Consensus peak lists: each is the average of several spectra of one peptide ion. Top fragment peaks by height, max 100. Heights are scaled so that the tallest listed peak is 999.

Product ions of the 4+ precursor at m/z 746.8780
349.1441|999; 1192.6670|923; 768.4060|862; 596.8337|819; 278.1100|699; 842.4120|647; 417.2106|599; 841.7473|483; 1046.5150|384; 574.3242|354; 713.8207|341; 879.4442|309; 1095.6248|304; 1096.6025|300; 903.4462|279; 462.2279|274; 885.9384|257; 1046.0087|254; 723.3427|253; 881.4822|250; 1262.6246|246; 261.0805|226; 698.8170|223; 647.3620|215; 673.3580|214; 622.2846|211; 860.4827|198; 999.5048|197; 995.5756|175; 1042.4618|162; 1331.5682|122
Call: YNAIGVYLHN[Deamidated]AGGGDSTTPTLLGHLGAWK (strong, 90%)
Modified residues: deamidation on N10
Elemental formula: C135H202N36O41
Theoretical neutral mass: 2983.4828 Da
Intensity explained: 65%
Cleavages seen: 11 of 28
Order not shown by the fragments: Y1-N2, G5-L8, H9-T17, T20-L21, G23-H24, G26-K29
Marked peaks: y(5) 574.3242; y(7) 768.4060; y(8) 881.4822; y(10) 1095.6248; y(11) 1192.6670; y(11)++ 596.8337; y(12)++ 647.3620; y(21)++ 1046.0087; y(25)+++ 841.7473; y(26)+++ 879.4442; b(2) 278.1100; b(3) 349.1441; b(4) 462.2279; b(25)++ 1262.6246; b(2)-NH3 261.0805; y(21)++ isotope 1046.5150

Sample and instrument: The sample was prepared from Zea mays. Tandem mass spectra were obtained by CID.